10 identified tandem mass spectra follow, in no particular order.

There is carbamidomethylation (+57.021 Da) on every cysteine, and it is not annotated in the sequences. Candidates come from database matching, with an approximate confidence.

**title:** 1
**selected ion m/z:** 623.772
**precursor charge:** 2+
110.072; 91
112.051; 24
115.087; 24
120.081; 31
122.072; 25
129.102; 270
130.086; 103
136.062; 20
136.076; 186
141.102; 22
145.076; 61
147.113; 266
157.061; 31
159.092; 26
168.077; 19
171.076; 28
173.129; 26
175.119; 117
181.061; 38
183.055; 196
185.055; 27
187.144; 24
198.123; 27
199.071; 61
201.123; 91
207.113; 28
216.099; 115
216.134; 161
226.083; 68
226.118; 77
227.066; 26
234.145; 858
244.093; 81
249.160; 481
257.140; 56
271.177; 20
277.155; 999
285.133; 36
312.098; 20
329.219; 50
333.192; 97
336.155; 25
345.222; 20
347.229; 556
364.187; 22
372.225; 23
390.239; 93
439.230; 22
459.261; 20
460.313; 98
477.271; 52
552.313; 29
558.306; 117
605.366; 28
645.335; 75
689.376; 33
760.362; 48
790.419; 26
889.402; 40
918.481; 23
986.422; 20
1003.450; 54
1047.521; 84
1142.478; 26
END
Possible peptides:
1. NENEDSPQWK | 99%
Share of listed intensity explained: 22%
Bonds covered: 7 of 9
Neutral mass: 1245.529 Da
Marked peaks: y1-H2O (129.102); y1-NH3 (130.086); y1 (147.113); imm(W) (159.092); a2 (216.099); b2-H2O (226.083); b2-NH3 (227.066); b2 (244.093); y2 (333.192); y4 (558.306); y5 (645.335); y6 (760.362); y7 (889.402); y8-NH3 (986.422); y8 (1003.450)

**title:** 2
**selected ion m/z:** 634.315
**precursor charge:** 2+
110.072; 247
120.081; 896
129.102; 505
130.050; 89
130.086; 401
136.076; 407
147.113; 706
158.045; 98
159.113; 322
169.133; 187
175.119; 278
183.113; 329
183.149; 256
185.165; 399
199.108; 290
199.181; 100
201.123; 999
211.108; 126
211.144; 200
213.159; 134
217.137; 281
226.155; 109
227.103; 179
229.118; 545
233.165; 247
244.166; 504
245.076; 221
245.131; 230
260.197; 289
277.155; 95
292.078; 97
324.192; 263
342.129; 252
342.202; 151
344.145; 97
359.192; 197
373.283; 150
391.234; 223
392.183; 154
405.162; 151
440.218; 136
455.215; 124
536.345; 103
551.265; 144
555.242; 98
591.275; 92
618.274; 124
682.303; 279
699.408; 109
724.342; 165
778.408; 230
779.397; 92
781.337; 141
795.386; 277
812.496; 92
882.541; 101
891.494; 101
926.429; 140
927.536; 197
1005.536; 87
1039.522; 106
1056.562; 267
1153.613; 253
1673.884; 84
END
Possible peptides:
1. EVLMIMCFPK | 99%
Share of listed intensity explained: 44%
Bonds covered: 8 of 9
Neutral mass: 1266.615 Da
Marked peaks: imm(F) (120.081); y1-H2O (129.102); y1-NH3 (130.086); y1 (147.113); a2 (201.123); b2-H2O (211.108); y2-H2O (226.155); b2 (229.118); y2 (244.166); b3-H2O (324.192); b3 (342.202); y3 (391.234); int(IMC) (405.162); y4 (551.265); y5 (682.303); y6 (795.386); y7 (926.429); y8 (1039.522)

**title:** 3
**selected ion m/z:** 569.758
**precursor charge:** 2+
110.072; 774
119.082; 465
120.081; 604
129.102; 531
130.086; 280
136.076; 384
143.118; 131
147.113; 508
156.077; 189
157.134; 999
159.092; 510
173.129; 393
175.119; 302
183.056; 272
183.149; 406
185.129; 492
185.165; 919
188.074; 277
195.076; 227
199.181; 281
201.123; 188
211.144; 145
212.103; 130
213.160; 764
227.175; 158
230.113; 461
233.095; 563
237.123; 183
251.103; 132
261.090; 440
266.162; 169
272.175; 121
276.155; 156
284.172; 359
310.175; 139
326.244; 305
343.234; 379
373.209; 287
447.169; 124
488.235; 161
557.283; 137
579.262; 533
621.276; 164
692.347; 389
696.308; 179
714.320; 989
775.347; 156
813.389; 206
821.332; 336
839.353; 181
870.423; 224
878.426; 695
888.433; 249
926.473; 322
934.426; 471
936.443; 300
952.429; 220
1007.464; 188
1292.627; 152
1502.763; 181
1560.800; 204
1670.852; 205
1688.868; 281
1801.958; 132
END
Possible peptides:
1. MEWLSSEEK | 99%
Share of listed intensity explained: 23%
Bonds covered: 6 of 8
Neutral mass: 1137.501 Da
Marked peaks: y1-H2O (129.102); y1-NH3 (130.086); y1 (147.113); imm(W) (159.092); a2 (233.095); b2 (261.090); y2 (276.155); b3 (447.169); y5 (579.262); y6 (692.347); y7 (878.426); y8 (1007.464)

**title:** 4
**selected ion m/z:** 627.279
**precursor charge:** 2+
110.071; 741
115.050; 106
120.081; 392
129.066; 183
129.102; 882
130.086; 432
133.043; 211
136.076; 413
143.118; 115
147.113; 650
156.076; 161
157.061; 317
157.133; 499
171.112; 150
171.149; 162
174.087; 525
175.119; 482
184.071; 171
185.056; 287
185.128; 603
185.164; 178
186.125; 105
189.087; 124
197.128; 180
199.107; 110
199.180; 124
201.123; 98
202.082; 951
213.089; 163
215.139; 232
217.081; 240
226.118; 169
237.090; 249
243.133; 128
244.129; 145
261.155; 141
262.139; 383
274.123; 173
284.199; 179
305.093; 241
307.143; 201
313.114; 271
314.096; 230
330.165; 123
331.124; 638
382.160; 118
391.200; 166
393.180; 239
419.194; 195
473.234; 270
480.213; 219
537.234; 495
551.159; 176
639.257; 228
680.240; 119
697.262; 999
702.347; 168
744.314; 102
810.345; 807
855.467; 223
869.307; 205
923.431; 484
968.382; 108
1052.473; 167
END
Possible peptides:
1. NSELLCGSMDK | 99%
Share of listed intensity explained: 56%
Bonds covered: 9 of 10
Neutral mass: 1252.543 Da
Marked peaks: y1-H2O (129.102); y1-NH3 (130.086); imm(C(cam)) (133.043); y1 (147.113); a2 (174.087); b2-H2O (184.071); b2-NH3 (185.056); int(SE-CO) (189.087); b2 (202.082); int(EL-CO) (215.139); int(SE) (217.081); int(EL) (243.133); y2-H2O (244.129); y2 (262.139); int(LC) (274.123); int(CGS) (305.093); b3-H2O (313.114); b3-NH3 (314.096); int(SEL) (330.165); b3 (331.124); y3 (393.180); y4 (480.213); y5 (537.234); y6-NH3 (680.240); y6 (697.262); y7 (810.345); y8 (923.431); y9 (1052.473)

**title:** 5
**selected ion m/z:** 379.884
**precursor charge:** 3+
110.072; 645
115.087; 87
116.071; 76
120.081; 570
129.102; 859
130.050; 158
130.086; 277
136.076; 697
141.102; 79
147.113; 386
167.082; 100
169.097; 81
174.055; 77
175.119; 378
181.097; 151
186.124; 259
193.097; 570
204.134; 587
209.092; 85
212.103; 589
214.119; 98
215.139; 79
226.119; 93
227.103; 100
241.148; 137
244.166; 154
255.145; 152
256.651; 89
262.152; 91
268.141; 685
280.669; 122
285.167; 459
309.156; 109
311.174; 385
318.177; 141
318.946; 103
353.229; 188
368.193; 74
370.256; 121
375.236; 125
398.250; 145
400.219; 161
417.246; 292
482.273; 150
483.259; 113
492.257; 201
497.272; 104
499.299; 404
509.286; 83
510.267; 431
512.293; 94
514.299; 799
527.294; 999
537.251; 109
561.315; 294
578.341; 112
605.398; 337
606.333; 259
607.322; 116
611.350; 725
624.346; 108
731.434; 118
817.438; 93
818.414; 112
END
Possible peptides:
1. QRIEPPNVGK | 99%
Share of listed intensity explained: 61%
Bonds covered: 7 of 9
Neutral mass: 1136.630 Da
Marked peaks: y1-H2O (129.102); y1-NH3 (130.086); y1 (147.113); y2-H2O (186.124); y2 (204.134); int(EP-H2O) (209.092); int(PN) (212.103); int(NV) (214.119); int(EP) (227.103); b4-H2O^2 (255.145); b2-NH3 (268.141); b2 (285.167); int(PPN) (309.156); int(PNV) (311.174); int(PNVG) (368.193); a3 (370.256); b3 (398.250); y4-NH3 (400.219); y4 (417.246); y5-NH3 (497.272); a4 (499.299); b4-H2O (509.286); b4-NH3 (510.267); y5 (514.299); b4 (527.294); b5-H2O (606.333); b5-NH3 (607.322); y6 (611.350); b5 (624.346); b7-H2O (817.438); b7-NH3 (818.414)

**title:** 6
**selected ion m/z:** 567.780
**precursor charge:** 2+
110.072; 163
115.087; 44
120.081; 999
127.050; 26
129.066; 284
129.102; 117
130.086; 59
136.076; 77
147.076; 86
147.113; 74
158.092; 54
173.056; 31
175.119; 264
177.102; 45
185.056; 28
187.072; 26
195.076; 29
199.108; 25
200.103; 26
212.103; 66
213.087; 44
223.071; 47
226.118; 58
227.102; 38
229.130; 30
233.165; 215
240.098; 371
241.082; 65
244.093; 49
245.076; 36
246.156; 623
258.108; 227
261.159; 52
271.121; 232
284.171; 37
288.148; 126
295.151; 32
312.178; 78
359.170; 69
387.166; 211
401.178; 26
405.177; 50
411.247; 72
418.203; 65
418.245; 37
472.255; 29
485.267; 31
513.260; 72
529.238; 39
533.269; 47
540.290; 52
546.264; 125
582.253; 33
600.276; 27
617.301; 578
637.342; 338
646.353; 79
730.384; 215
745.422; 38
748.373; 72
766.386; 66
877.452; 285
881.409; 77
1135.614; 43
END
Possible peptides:
1. EQFIAQGDAR | 99%
Share of listed intensity explained: 61%
Bonds covered: 7 of 9
Neutral mass: 1133.545 Da
Marked peaks: imm(F) (120.081); y1-NH3 (158.092); int(GD) (173.056); y1 (175.119); int(DA) (187.072); int(AQ) (200.103); y2-NH3 (229.130); int(FI-CO) (233.165); b2-H2O (240.098); b2-NH3 (241.082); int(GDA) (244.093); y2 (246.156); b2 (258.108); int(FI) (261.159); b3-H2O (387.166); y4-NH3 (401.178); b3 (405.177); y4 (418.203); y5-NH3 (529.238); y5 (546.264); y6-NH3 (600.276); y6 (617.301); y7 (730.384); y8 (877.452)

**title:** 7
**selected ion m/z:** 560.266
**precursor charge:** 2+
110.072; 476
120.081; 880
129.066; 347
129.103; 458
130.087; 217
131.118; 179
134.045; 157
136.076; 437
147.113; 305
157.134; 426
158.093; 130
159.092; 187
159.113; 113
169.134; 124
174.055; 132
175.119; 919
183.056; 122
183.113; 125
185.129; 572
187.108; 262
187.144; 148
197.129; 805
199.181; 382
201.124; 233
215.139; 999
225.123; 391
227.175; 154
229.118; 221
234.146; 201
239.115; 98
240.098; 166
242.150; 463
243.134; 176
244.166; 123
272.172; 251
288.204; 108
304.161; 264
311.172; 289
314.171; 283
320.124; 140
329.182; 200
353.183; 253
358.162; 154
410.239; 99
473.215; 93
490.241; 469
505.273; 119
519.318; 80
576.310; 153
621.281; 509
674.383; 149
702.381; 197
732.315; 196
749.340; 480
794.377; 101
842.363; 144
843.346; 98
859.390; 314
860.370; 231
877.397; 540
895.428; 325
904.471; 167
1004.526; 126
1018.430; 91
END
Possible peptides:
1. EIQQMWER | 99%
Share of listed intensity explained: 35%
Bonds covered: 6 of 7
Organism: Spodoptera frugiperda
Neutral mass: 1118.517 Da
Marked peaks: y1-NH3 (158.093); imm(W) (159.092); y1 (175.119); a2 (215.139); b2-H2O (225.123); b2 (243.134); y2 (304.161); b3-H2O (353.183); y3-NH3 (473.215); y3 (490.241); y4 (621.281); y5-NH3 (732.315); y5 (749.340); y6-H2O (859.390); y6-NH3 (860.370); y6 (877.397)

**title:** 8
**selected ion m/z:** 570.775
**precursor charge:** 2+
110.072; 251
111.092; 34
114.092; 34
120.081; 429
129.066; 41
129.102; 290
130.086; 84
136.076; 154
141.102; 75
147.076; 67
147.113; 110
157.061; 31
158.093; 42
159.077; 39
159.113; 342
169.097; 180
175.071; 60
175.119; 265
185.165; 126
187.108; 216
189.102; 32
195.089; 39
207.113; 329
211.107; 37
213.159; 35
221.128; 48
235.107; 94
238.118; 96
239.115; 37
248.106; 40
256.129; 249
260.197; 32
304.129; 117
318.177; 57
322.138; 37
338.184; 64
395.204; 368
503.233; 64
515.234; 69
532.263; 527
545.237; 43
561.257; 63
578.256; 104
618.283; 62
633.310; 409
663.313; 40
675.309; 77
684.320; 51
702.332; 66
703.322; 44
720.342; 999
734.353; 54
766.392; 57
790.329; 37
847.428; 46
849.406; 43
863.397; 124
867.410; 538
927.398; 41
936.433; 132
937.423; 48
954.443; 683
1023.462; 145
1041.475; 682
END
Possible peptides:
1. VSSFSTHGYR | 99%
Share of listed intensity explained: 79%
Bonds covered: 9 of 9
Neutral mass: 1139.535 Da
Marked peaks: imm(H) (110.072); imm(F) (120.081); imm(Y) (136.076); int(SS-CO) (147.076); int(SS-H2O) (157.061); y1-NH3 (158.093); a2 (159.113); b2-H2O (169.097); int(SS) (175.071); y1 (175.119); b2 (187.108); int(HG) (195.089); int(SF-CO) (207.113); int(SF) (235.107); int(TH) (239.115); b3-H2O (256.129); int(SSF-H2O) (304.129); int(SSF) (322.138); y2 (338.184); y3 (395.204); y4-NH3 (515.234); y4 (532.263); y5 (633.310); y6-H2O (702.332); y6-NH3 (703.322); y6 (720.342); y7-H2O (849.406); y7 (867.410); y8-H2O (936.433); y8-NH3 (937.423); y8 (954.443); y9-H2O (1023.462); y9 (1041.475)

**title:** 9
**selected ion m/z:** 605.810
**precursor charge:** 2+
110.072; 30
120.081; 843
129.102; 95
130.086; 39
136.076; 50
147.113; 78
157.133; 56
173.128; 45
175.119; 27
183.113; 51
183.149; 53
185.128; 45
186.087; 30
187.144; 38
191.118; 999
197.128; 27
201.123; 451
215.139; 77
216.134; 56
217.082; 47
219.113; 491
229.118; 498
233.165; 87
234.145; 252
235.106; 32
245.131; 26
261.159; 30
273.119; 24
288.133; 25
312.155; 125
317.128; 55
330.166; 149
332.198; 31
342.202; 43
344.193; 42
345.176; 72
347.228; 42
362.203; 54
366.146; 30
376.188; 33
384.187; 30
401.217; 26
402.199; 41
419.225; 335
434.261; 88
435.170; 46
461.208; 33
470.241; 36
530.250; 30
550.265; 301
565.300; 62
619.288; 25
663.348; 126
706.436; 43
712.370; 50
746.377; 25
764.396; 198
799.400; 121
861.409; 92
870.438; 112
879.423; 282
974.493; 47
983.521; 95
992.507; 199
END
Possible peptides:
1. AFLDTLMGQSK | 99%
Share of listed intensity explained: 83%
Bonds covered: 9 of 10
Neutral mass: 1209.605 Da
Marked peaks: imm(F) (120.081); y1-H2O (129.102); y1-NH3 (130.086); y1 (147.113); int(GQ) (186.087); int(TL-CO) (187.144); a2 (191.118); int(TL-H2O) (197.128); int(LD-CO) (201.123); int(TL) (215.139); y2-H2O (216.134); int(DT) (217.082); b2 (219.113); int(LD) (229.118); int(FL-CO) (233.165); y2 (234.145); int(LM) (245.131); int(FL) (261.159); int(GQS) (273.119); int(LDT-H2O) (312.155); int(MGQ) (317.128); int(LDT) (330.166); b3 (332.198); y3-H2O (344.193); y3-NH3 (345.176); y3 (362.203); int(FLD) (376.188); y4-H2O (401.217); y4-NH3 (402.199); y4 (419.225); int(DTLM) (461.208); y5 (550.265); y6 (663.348); y7 (764.396); y8-H2O (861.409); y8 (879.423); y9-H2O (974.493); y9 (992.507)

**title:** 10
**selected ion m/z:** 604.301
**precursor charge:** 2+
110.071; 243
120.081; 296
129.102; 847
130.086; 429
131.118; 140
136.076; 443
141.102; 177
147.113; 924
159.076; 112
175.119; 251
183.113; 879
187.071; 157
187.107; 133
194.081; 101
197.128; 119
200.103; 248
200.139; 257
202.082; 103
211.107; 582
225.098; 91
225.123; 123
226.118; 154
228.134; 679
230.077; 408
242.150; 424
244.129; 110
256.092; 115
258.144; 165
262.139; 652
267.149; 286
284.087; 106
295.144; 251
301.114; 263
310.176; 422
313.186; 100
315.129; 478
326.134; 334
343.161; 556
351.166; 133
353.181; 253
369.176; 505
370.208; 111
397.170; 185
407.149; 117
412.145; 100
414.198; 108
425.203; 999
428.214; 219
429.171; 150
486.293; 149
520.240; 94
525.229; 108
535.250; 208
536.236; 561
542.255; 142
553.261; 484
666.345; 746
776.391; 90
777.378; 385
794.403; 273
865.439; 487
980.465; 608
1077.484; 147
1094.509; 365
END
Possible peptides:
1. LNDAQLQYDK | 99%
Share of listed intensity explained: 73%
Bonds covered: 9 of 9
Neutral mass: 1206.587 Da
Marked peaks: y1-H2O (129.102); y1-NH3 (130.086); imm(Y) (136.076); y1 (147.113); int(DA-CO) (159.076); int(DA) (187.071); int(AQ) (200.103); a2 (200.139); int(ND-CO) (202.082); b2-NH3 (211.107); b2 (228.134); int(ND) (230.077); int(QL) (242.150); y2-H2O (244.129); y2 (262.139); int(NDA) (301.114); int(AQL) (313.186); int(DAQ) (315.129); b3-NH3 (326.134); b3 (343.161); int(QLQ) (370.208); b4-NH3 (397.170); b4 (414.198); y3 (425.203); int(DAQL) (428.214); int(NDAQ) (429.171); int(LQYD) (520.240); b5-NH3 (525.229); y4-H2O (535.250); y4-NH3 (536.236); b5 (542.255); y4 (553.261); y5 (666.345); y6-H2O (776.391); y6-NH3 (777.378); y6 (794.403); y7 (865.439); y8 (980.465); y9-NH3 (1077.484); y9 (1094.509)

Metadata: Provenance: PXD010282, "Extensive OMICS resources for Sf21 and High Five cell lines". The study covers Spodoptera frugiperda and Trichoplusia ni. Digested with trypsin. Charge deconvolution was applied to those fragments whose charge was readable.